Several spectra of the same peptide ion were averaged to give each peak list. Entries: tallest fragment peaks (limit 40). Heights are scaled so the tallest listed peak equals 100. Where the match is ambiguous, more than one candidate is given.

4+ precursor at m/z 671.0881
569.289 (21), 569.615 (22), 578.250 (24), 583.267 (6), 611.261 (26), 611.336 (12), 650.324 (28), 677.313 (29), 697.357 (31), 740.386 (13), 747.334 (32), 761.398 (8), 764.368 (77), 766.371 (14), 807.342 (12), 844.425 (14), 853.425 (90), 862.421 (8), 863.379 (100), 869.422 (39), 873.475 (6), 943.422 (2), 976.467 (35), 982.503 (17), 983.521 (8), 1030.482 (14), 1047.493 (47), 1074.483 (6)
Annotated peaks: y5 at 611.34, y6 at 740.39, y7 at 869.42, y8 at 982.50, y15^2 at 853.43, y15^3 at 569.29, b5 at 578.25, b6 at 677.31, b8 at 863.38, b9 at 976.47, y15-18^2 at 844.43, PDTPEA internal at 611.26, y15^3 iso1 at 569.62, y8 iso1 at 983.52
Sequence: KDGYNVEGLPDTPEALIEEVIHDK
Estimated confidence: 0.90
Modifications: none
Elemental formula: C118H185N29O42
Monoisotopic mass: 2680.3232 Da
Bonds covered: 8 of 23
Residues the ladder does not order: K1-N5, E7-G8, P10-L16, V20-K24

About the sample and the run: The sample under study is from Zea mays. The fragments were produced by CID.